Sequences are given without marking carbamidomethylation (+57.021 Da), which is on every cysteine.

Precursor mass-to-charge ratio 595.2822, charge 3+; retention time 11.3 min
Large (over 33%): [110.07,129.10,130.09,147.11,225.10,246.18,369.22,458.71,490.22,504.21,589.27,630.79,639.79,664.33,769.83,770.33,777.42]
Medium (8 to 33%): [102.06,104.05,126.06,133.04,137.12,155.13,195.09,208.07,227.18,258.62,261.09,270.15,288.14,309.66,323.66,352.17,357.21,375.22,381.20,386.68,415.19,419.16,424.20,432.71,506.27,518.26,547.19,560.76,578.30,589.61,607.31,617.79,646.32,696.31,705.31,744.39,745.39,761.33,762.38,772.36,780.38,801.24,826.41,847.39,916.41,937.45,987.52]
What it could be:
1. SHRHGAGSGCLGTMEVK - confident, 99%
Modified residues: only the fixed ones
Mass error: -0.3 ppm
Matched intensity: 72%
Species: Homo sapiens
Order not shown by the fragments: S1-H2, S8-G9
Marked peaks: 147.11 = y1; 246.18 = y2; 375.22 = y3; 506.27 = y4; 607.31 = y5; 664.33 = y6; 777.42 = y7; 937.45 = y8; 780.38 = y15++; 225.10 = b2; 381.20 = b3; 518.26 = b4; 288.14 = b5++; 646.32 = b6; 323.66 = b6++; 352.17 = b7++; 847.39 = b9; 424.20 = b9++; 504.21 = b10++; 560.76 = b11++; 589.27 = b12++; 639.79 = b13++; 705.31 = b14++; 769.83 = b15++; 129.10 = y1-H2O; 130.09 = y1-NH3; 357.21 = y3-H2O; 772.36 = b8-H2O; 386.68 = b8-H2O++; 415.19 = b9-H2O++; 630.79 = b13-H2O++; 696.31 = b14-H2O++; 761.33 = b15-NH3++; 195.09 = int. HG; 261.09 = int. ME; 419.16 = int. GTME; 102.06 = imm E; 104.05 = imm M; 110.07 = imm H; 133.04 = imm C(cam); 770.33 = b15++ 13C

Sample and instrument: The sample was taken from Homo sapiens. Recorded for this sample: strain: HEK293; material: cells; extract: total proteome; method: SILAC labelling; fraction: 03. Protein digestion was performed with trypsin. Fragmentation was carried out by HCD.